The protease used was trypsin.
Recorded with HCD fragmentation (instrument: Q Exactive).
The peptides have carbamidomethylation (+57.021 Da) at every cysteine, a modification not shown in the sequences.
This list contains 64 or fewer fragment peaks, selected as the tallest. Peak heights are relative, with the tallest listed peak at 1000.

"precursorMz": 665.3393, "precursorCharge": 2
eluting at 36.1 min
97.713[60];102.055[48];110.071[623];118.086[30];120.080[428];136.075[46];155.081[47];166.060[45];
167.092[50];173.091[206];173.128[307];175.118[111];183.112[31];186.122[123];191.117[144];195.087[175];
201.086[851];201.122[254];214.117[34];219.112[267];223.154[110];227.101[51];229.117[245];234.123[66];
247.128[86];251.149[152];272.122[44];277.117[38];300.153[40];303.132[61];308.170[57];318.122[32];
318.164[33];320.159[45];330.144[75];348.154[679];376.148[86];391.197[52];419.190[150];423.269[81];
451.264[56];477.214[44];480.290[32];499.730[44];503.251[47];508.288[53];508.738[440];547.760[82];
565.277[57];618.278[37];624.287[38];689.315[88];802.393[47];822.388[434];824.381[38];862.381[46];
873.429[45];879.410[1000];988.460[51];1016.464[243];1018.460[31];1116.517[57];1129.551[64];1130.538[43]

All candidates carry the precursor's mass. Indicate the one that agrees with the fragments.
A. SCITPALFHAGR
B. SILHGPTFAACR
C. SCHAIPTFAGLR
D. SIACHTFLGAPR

Chosen: B (SILHGPTFAACR). Matched ions (b and y): 1 for A, 11 for B, 1 for C and 4 for D.

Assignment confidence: 99%
Assignments:
  879.410 y8
  110.071 immonium H
  508.738 y9^2
  822.388 y7
  120.080 immonium F
  173.128 a2
  219.112 internal-FA
  201.122 b2
  1016.464 y9
  195.087 internal-HG
  251.149 internal-LH
  191.117 internal-FA-CO
  175.118 y1
  223.154 internal-LH-CO
  423.269 a4
  1129.551 y10
  308.170 internal-LHG
  565.277 y10^2
  451.264 b4
  508.288 b5
  391.197 internal-TFAA
  167.092 internal-HG-CO
  155.081 internal-GP
  862.381 y8-NH3
  320.159 internal-TFA
  499.730 y9-H2O^2
  624.287 y5
  480.290 a5
  318.122 y2-NH3
  183.112 b2-H2O